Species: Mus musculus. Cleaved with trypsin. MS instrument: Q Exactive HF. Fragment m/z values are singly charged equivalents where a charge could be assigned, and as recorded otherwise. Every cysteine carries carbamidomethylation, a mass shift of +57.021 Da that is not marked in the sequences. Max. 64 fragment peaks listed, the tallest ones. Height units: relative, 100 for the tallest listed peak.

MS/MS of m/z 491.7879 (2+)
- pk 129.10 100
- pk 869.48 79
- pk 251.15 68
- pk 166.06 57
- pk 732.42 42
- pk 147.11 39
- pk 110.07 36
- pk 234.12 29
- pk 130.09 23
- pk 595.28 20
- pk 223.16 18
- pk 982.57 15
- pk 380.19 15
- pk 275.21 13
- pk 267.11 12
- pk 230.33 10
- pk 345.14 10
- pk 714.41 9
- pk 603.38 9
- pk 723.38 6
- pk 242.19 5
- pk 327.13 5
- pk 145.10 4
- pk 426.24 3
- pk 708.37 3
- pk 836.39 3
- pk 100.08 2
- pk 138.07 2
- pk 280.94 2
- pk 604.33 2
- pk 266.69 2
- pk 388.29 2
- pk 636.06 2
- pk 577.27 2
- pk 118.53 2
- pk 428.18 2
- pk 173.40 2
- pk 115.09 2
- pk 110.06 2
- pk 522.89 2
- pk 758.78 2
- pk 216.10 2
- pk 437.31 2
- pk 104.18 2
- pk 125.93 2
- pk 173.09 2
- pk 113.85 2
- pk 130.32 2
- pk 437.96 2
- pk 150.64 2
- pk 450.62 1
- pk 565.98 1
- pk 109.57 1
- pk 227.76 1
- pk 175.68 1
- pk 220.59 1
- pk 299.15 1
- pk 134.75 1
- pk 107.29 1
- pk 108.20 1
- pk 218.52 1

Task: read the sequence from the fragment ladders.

The precursor's neutral mass is 981.561 Da, given m/z 491.7879 and charge 2+.

Beginning at water plus a proton (19.018), read the y ions from the C-terminus:
y1 147.11: +128.09 = K
y2 275.21: +128.10 = K
y3 388.29: +113.08 = L/I
y5 603.38: +215.09 = a gap consistent with N + T, or Q + S
y6 732.42: +129.04 = E
y7 869.48: +137.06 = H
Remaining mass between the last y ion and MH+: 113.09 = L/I

From the N-terminus, the b series, with one proton (1.007) as its origin:
b2 251.15: +250.14 = a gap consistent with H + L/I
b3 380.19: +129.04 = E
b5 595.28: +215.09 = a gap consistent with N + T, or Q + S
b6 708.37: +113.09 = L/I
Interval from the last b ion to the full peptide (MH+ less H2O): 256.19 = perhaps K + K

Together the steps give LHE{215.09}LKK, with each open stretch written as its mass. I and L are not distinguished.

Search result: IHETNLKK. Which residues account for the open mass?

TN accounts for the 215.09 gap (calc. 215.091).
Total: 981.561 Da calculated, 981.561 Da from the precursor.

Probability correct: 99%
Annotated peaks:
mz,ion
110.07,Imm-H
129.10,y1-H2O
130.09,y1-NH3
147.11,y1
216.10,int(TN)
223.16,a2
242.19,int(LK)
251.15,b2
267.11,int(HE)
275.21,y2
327.13,int(ETN-H2O)
345.14,int(ETN)
380.19,b3
388.29,y3
426.24,y7-H2O++
577.27,b5-H2O
595.28,b5
603.38,y5
708.37,b6
714.41,y6-H2O
732.42,y6
869.48,y7
982.57,parent